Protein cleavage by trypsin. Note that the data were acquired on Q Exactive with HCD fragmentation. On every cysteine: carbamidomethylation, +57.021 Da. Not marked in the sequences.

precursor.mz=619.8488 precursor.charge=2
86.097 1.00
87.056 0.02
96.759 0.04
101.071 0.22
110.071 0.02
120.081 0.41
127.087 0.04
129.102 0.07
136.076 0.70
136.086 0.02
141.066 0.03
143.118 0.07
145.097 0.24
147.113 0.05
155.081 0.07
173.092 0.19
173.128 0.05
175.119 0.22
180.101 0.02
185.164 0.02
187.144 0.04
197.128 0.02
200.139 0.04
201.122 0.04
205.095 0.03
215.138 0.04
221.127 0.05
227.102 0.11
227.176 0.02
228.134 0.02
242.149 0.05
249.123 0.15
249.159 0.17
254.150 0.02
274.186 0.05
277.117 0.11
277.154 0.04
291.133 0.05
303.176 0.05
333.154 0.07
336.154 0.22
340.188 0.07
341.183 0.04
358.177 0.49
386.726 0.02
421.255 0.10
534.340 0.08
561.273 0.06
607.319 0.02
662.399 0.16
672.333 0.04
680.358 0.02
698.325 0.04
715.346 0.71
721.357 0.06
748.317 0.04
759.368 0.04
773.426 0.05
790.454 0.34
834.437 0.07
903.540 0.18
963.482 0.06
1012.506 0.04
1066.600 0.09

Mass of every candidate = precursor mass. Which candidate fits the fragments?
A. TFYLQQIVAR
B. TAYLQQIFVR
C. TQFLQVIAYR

The answer is B. Series b and y, matched ions: 2 for A, 10 for B and 1 for C.

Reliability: high
Assigned peaks:
86.10 → imm(L/I)
101.07 → imm(Q)
120.08 → imm(F)
136.08 → imm(Y)
145.10 → a2
155.08 → b2-H2O
173.09 → b2
175.12 → y1
242.15 → internal-LQ
249.16 → internal-YL-CO
274.19 → y2
277.15 → internal-YL
336.15 → b3
421.26 → y3
534.34 → y4
662.40 → y5
773.43 → y6-NH3
790.45 → y6
903.54 → y7
1066.60 → y8
Probably mixed in: FGQPEISIGTIPGGGGSQR/3 at m/z 619.99, with b2 205.10, y2 303.18, b3 333.15, y6 561.27, b6 672.33, y8 715.35, b7 759.37